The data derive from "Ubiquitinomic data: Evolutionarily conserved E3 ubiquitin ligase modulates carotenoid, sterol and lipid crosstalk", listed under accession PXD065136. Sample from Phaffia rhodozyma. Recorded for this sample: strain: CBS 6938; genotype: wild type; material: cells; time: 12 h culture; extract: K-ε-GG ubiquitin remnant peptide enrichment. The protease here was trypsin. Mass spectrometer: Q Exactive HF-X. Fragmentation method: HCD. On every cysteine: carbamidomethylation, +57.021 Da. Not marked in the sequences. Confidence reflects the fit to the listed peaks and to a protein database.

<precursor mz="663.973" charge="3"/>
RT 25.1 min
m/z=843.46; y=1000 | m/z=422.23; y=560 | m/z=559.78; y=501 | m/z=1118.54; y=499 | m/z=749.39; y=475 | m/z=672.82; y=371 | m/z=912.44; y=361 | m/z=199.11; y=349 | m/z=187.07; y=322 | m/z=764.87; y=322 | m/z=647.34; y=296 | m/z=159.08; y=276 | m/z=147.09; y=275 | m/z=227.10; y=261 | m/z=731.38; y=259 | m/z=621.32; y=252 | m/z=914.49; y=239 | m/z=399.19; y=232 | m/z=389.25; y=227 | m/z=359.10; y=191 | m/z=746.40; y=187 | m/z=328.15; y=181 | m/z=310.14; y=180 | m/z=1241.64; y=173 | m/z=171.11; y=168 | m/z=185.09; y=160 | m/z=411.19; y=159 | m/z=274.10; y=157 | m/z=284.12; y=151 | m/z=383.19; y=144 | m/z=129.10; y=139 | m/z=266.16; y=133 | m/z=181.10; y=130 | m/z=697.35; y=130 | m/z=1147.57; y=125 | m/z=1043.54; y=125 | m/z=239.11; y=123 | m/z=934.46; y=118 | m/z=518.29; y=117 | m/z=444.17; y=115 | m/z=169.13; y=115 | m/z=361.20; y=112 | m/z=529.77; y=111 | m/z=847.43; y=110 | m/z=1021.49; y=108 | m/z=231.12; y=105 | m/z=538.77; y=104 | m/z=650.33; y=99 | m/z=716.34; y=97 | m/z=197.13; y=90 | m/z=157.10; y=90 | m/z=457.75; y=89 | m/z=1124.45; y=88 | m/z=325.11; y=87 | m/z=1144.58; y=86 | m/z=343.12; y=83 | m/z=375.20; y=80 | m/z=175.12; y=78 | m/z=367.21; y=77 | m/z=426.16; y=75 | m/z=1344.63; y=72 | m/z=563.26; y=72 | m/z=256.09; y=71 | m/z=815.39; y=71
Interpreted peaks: 175.12 = y1, 847.43 = y6, 934.46 = y7, 1021.49 = y8, 1118.54 = y9, 559.78 = y9++, 1344.63 = y11, 672.82 = y11++, 716.34 = y12++, 764.87 = y13++, 815.39 = y14++, 187.07 = b2, 274.10 = b3, 256.09 = b3-H2O, 343.12 = b4-H2O, 444.17 = b5-H2O, 159.08 = a2, 383.19 = internal TPSP, 411.19 = internal PSPE
Putative peptide: DASSTPSPEPSSSDEK(gg)VR
Reliability: 99%
Elemental formula: C79H128N24O36
Explained intensity: 30%
Bond coverage: 11 of 17
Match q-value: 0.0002
Protein's organism: Phaffia rhodozyma
Stretches of unproven order: D1-A2, P8-E9, S13-V17